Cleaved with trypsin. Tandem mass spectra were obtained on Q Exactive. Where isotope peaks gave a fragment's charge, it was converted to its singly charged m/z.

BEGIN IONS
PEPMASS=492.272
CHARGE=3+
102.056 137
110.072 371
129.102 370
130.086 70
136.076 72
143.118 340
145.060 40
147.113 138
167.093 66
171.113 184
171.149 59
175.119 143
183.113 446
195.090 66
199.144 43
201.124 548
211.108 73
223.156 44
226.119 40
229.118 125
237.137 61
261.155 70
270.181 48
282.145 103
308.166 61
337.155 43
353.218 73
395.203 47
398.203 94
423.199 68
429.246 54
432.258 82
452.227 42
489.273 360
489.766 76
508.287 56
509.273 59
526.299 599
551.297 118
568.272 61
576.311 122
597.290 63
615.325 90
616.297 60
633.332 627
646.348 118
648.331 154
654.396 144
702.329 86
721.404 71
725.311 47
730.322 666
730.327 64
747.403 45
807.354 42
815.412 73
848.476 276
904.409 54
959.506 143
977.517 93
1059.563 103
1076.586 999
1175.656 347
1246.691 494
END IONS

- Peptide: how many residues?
  14 residues.

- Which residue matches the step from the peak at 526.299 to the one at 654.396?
  Taking the difference yields 128.097, in agreement with lysine (K), residue mass 128.095.

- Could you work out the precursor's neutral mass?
  1473.794 Da, from (m/z − 1.00728) × 3.

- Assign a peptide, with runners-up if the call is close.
  EVAVVEGHKPPANK (secure, 99%)

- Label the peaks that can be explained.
  y10 = 1076.586; y5 = 526.299; a2 = 201.124; y12 = 1246.691; immonium H = 110.072; y1-H2O = 129.102; y11 = 1175.656; internal-VA-CO = 143.118; y8 = 848.476; internal-VA = 171.113; y6 = 654.396; y9-H2O = 959.506; y1 = 147.113; a1 = 102.056; b2 = 229.118; y10-NH3 = 1059.563; b3-H2O = 282.145; y9 = 977.517; b2-H2O = 211.108; y2 = 261.155; y1-NH3 = 130.086; internal-VEGH = 423.199; internal-GH = 195.090; internal-GH-CO = 167.093; internal-VV-CO = 171.149; y5-NH3 = 509.273; y4 = 429.246; internal-VAV = 270.181; internal-VV = 199.144; internal-EGHK = 452.227

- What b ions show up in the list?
  b2.

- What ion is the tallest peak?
  Peak at m/z 1076.586, assigned y10: the last 10 residues (VEGHKPPANK), charge 1+.

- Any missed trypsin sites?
  None.